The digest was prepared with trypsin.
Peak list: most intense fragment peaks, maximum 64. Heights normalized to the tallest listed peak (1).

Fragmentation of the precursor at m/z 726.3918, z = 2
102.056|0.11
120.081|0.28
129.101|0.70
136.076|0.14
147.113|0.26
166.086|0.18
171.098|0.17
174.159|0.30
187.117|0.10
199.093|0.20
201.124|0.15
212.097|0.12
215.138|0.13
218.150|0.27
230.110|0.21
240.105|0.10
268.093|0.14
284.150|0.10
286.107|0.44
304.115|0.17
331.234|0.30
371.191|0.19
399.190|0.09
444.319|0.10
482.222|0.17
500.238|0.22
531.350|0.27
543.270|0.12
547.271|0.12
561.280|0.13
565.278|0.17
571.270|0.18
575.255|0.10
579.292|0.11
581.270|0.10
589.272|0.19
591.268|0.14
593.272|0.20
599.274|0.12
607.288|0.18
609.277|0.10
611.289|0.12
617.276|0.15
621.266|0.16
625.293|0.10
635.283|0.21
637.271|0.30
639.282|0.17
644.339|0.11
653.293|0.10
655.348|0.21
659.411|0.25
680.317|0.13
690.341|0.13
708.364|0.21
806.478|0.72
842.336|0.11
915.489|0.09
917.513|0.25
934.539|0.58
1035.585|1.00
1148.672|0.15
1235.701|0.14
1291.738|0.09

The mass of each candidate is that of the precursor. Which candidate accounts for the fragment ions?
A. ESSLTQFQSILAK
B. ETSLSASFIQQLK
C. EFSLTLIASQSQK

Answer: A
Per candidate, the matched b and y ions number 12 for A, 3 for B and 1 for C.

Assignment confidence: almost certain
Annotated peaks: 102.056 -> a1, 120.081 -> imm. F, 129.101 -> y1-H2O, 147.113 -> y1, 201.124 -> y2-NH3, 215.138 -> internal-LT, 218.150 -> y2, 286.107 -> b3-H2O, 304.115 -> b3, 331.234 -> y3, 399.190 -> b4-H2O, 444.319 -> y4, 500.238 -> b5-H2O, 531.350 -> y5, 659.411 -> y6, 806.478 -> y7, 917.513 -> y8-NH3, 934.539 -> y8, 1035.585 -> y9, 1148.672 -> y10, 1235.701 -> y11